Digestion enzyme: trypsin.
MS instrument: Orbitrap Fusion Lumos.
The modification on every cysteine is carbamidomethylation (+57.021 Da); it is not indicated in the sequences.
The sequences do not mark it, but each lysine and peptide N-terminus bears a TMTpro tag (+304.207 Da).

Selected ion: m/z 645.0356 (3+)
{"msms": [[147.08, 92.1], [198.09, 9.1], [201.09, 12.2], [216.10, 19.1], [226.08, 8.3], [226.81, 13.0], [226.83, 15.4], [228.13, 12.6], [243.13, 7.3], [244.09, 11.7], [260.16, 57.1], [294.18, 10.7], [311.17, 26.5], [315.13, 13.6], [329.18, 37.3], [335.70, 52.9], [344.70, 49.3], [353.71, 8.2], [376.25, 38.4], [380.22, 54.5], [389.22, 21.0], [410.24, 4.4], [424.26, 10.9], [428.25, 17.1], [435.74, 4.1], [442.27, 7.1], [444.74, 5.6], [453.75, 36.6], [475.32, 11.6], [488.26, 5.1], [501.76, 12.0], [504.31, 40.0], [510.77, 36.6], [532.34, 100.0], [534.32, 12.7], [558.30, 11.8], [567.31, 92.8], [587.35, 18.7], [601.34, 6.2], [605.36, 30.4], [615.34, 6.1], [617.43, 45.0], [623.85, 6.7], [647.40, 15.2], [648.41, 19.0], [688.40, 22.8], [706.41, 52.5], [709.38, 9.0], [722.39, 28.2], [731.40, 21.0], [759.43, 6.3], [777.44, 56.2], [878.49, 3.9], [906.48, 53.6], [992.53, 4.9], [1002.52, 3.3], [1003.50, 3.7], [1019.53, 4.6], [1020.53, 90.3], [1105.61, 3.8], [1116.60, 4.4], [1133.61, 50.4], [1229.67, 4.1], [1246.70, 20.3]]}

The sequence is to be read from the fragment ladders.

Neutral precursor mass: 1932.085 Da, from m/z 645.0356 at charge 3+.

b series (read from the N-terminus; start 1.007, a proton):
b1 376.25: +375.24 = A with the terminal +304.21
b2 504.31: +128.06 = Q
b3 605.36: +101.05 = T
b4 706.41: +101.05 = T
b5 777.44: +71.03 = A
b6 906.48: +129.04 = E
b7 1020.53: +114.05 = N
b8 1133.61: +113.08 = L/I
b9 1246.70: +113.09 = L/I
The whole peptide (MH+ - H2O) lies 668.38 above the last b ion, matching residues left unassigned

That gives AQTTAENLL<668.38>; these steps do not settle the rest. Mass does not tell L from I, so L stands for either.

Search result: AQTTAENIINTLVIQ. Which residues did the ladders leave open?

668.38: NTLVIQ, 668.386 by calculation
Whole peptide: calculated 1932.085 Da, measured 1932.085.

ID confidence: firm, 99%
Peak annotations: 147.08 -> y1, 198.09 -> int(NT-H2O), 201.09 -> int(AE), 216.10 -> int(NT), 226.08 -> int(EN-H2O), 228.13 -> int(NI), 243.13 -> y2-NH3, 244.09 -> int(EN), 260.16 -> y2, 311.17 -> int(INT-H2O), 315.13 -> int(AEN), 329.18 -> int(INT), 376.25 -> b1, 428.25 -> int(NTLV), 442.27 -> int(IINT), 504.31 -> b2, 587.35 -> b3-H2O, 605.36 -> b3, 688.40 -> b4-H2O, 706.41 -> b4, 759.43 -> b5-H2O, 777.44 -> b5, 878.49 -> a6, 906.48 -> b6, 992.53 -> a7, 1002.52 -> b7-H2O, 1003.50 -> b7-NH3, 1020.53 -> b7, 1105.61 -> a8, 1133.61 -> b8, 1229.67 -> b9-NH3, 1246.70 -> b9